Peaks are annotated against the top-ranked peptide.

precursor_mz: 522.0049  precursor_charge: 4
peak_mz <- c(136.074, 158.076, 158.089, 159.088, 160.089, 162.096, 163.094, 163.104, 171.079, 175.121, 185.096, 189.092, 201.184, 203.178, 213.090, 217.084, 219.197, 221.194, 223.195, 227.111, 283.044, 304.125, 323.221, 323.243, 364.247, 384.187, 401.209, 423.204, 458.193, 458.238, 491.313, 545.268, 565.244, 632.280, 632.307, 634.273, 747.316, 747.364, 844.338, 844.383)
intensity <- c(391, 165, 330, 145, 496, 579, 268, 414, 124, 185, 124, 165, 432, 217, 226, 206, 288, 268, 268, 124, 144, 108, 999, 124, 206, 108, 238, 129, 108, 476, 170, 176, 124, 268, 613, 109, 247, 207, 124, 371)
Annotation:
175.12	y1 +R
401.21	y3 +PE
458.24	y4 +G
545.27	y5 +S
632.31	y6 +S
747.32	y7 +D
844.38	y8 +P
384.19	y3-NH3
136.07	Y immonium
Peptide: (+304.21)-TDYNASVSVPDSSGPER, probability 90%
Formula: C80[13C]7H137N24[15N]O34; Monoisotopic mass: 2083.9965 Da; Explained intensity: 27%; Backbone bonds with an ion: 7 of 16; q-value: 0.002

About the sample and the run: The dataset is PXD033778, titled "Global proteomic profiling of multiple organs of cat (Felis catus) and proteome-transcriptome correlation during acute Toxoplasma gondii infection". Sample organism: Felis catus. Conditions of this sample: time: 7 days post-infection. Digest: trypsin. The instrument was TripleTOF 5600.